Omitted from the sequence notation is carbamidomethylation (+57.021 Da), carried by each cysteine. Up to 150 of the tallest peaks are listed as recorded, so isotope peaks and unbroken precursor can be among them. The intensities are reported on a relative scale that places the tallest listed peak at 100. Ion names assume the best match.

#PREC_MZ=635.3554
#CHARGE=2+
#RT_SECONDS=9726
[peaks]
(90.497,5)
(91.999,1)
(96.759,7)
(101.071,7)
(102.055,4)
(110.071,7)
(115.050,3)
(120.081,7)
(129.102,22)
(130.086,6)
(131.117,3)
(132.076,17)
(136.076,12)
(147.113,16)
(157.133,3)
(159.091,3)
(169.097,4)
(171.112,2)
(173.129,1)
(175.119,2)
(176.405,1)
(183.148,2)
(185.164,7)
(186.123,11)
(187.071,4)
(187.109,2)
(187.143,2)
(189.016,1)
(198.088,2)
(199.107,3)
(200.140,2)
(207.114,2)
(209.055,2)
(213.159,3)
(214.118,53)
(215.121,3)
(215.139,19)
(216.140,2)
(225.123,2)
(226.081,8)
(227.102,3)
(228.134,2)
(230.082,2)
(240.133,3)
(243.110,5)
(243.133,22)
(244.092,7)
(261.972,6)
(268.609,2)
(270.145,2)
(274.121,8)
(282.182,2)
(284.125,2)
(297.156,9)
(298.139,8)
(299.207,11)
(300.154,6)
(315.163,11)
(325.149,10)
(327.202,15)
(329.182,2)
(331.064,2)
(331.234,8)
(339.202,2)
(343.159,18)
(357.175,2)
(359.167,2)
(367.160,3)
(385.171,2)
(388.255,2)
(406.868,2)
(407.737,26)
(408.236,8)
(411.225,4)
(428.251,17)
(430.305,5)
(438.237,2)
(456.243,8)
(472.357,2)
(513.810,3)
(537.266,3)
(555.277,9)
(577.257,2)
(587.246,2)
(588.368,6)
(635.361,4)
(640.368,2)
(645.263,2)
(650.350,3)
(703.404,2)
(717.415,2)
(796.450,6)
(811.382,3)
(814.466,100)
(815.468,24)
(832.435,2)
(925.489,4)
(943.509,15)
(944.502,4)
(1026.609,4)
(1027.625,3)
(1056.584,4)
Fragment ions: imm E = 102.055, b2 = 115.050, y1-18 = 129.102, y1-17 = 130.086, y1 = 147.113, VA internal = 171.112, VL-28 internal = 185.164, a3 = 186.123, EG internal = 187.071, EP-28 internal = 199.107, VL internal = 213.159, b3 = 214.118, b3 13C = 215.121, LE-28 internal = 215.139, LE-28 internal 13C = 216.140, LE-18 internal = 225.123, EP internal = 227.102, LE internal = 243.133, PEG internal = 284.125, a4 = 299.207, b4 = 327.202, GTVA internal = 329.182, y3 = 331.234, PEGT internal = 385.171, y8^2+ = 407.737, y8^2+ 13C = 408.236, a5 = 428.251, y4 = 430.305, b5-18 = 438.237, b5 = 456.243, PEGTVA internal = 555.277, y6 = 588.368, y7 = 717.415, y8-18 = 796.450, y8 = 814.466, y8 13C = 815.468, y9-18 = 925.489, y9 = 943.509, y10 = 1056.584
Possible sequences:
- GGVLEPEGTVAIK (99%)
Modified residues: none
Elemental formula: C56H96N14O19
Matched intensity: 64%
Backbone bonds with an ion: 9 of 12
Order not fixed by the main ion series: G8-T9, A11-I12

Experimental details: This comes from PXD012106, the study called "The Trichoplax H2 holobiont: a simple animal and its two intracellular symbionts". Organism(s): Trichoplax sp. H2. Sample conditions: material: whole animals. Protease used: trypsin. How were the spectra acquired? On Q Exactive, using HCD.